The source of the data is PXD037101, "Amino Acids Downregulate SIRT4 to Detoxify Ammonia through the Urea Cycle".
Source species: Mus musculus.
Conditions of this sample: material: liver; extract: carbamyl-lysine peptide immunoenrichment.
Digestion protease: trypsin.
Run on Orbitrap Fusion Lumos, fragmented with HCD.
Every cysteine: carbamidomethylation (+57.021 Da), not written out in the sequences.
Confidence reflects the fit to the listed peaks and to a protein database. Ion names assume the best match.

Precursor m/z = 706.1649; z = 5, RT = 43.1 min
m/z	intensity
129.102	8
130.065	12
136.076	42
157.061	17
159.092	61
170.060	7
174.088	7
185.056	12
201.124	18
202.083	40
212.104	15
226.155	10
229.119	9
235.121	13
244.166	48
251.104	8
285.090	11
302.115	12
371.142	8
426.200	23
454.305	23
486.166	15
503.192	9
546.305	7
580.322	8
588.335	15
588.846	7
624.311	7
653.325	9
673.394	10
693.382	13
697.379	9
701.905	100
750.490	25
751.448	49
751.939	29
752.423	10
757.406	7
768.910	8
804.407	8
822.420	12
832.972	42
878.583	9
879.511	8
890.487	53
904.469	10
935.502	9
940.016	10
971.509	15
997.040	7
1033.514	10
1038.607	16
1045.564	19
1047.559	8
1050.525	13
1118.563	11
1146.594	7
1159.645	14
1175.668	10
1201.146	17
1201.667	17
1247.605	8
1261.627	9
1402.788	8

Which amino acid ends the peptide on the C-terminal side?
Lysine [K].

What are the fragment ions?
| m/z | ion |
|---|---|
| 129.102 | y1-H2O |
| 136.076 | imm(Y) |
| 159.092 | imm(W) |
| 174.088 | a2 |
| 185.056 | b2-NH3 |
| 201.124 | internal-DL-CO |
| 202.083 | b2 |
| 212.104 | internal-PN |
| 226.155 | y2-H2O |
| 229.119 | internal-DL |
| 235.121 | internal-PH |
| 244.166 | y2 |
| 302.115 | internal-WD |
| 371.142 | b3-NH3 |
| 426.200 | internal-PNVD |
| 454.305 | y4 |
| 486.166 | b4-NH3 |
| 503.192 | b4 |
| 546.305 | internal-PHPTL |
| 588.335 | y10++ |
| 673.394 | y12++ |
| 693.382 | y13-NH3++ |
| 697.379 | y19+++ |
| 701.905 | y13++ |
| 750.490 | y7 |
| 751.448 | y14++ |
| 832.972 | y15++ |
| 878.583 | y8 |
| 890.487 | y16++ |
| 940.016 | y17++ |
| 997.040 | y18++ |
| 1038.607 | y9 |
| 1045.564 | y19++ |
| 1175.668 | y10 |
| 1201.146 | y22++ |
| 1402.788 | y13 |

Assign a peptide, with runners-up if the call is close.
SNWDLEFPHPTLPNVDYVGGLHCKPAKPLPK, 99%

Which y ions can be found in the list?
y2, y4, y7, y8, y9, y10, y12, y13, y14, y15, y16, y17, y18, y19 and y22.